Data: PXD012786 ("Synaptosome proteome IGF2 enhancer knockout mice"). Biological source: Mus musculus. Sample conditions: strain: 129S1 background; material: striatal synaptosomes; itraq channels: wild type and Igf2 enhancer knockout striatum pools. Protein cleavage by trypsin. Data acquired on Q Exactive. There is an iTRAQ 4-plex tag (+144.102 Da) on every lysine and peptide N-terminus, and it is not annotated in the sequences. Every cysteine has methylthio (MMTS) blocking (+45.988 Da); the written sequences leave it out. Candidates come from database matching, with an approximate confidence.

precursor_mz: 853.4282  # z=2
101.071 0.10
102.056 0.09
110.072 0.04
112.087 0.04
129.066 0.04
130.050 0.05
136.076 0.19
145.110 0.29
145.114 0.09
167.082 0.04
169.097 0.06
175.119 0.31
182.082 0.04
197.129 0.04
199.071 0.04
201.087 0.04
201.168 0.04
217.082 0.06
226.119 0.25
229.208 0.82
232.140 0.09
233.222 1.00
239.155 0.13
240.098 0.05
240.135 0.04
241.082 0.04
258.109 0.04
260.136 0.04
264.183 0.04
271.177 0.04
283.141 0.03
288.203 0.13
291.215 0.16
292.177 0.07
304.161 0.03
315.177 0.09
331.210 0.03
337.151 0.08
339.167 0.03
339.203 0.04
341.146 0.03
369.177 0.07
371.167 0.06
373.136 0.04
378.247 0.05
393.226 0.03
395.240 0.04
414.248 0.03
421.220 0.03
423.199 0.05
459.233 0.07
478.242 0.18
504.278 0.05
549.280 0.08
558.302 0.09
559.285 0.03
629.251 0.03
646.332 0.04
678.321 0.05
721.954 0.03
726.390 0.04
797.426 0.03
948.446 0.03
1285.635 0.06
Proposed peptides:
- FEPQINAEESEIR	0.90
Formula: C71[13C]3H116N19[15N]O26
Monoisotopic mass: 1704.8441 Da
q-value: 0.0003
Organism: Mus musculus
Neutral mass: 1704.842 Da
Order not shown by the fragments: P3-Q4, I5-E9, S10-E11
Identified fragments: 175.119 y1 | 288.203 y2 | 504.278 y4 | 1285.635 y11 | 292.177 b1 | 421.220 b2 | 646.332 b4 | 271.177 y2-NH3 | 264.183 a1 | 393.226 a2 | 101.071 imm Q | 102.056 imm E | 112.087 imm R-NH3 | 145.110 intact tag